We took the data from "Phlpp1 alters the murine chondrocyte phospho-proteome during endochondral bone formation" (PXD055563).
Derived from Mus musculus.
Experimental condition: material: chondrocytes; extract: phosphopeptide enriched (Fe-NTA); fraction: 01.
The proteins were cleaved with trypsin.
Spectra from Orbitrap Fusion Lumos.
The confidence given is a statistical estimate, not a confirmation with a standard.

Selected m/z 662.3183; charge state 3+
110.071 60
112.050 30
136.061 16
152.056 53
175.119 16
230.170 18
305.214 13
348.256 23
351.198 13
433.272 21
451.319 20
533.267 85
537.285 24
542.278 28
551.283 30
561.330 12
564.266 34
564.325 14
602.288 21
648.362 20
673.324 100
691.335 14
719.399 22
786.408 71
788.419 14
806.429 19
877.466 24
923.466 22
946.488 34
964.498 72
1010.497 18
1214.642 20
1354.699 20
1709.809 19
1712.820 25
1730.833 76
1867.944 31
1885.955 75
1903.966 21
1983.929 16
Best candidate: (+304.21)-QAGSASASHLAS(+79.97)PSSSR (prob. 0.99)
Formula: C71[13C]7H131N24[15N]2O32P; Monoisotopic mass: 1983.9336 Da; Matched intensity: 59%; Source protein: ORC ubiquitin ligase 1 (Obi1, Q8K2Y0); Residues: 301-317; Residues whose order the peaks leave open: A2-G3, A11-S12, P13-S16
Peak labels:
y1 175.12
y5 533.27
b1 433.27
b3 561.33
b4 648.36
b5 719.40
b6 806.43
b7 877.47
b8 964.50
b9++ 551.28
b10 1214.64
y6-H3PO4 602.29
y7-H3PO4 673.32
y8-H3PO4 786.41
y9-H3PO4 923.47
y10-H3PO4 1010.50
b6-H2O 788.42
b8-H2O 946.49
b9-H2O++ 542.28
b12-H3PO4 1354.70
imm. H 110.07
cleaved tag 305.21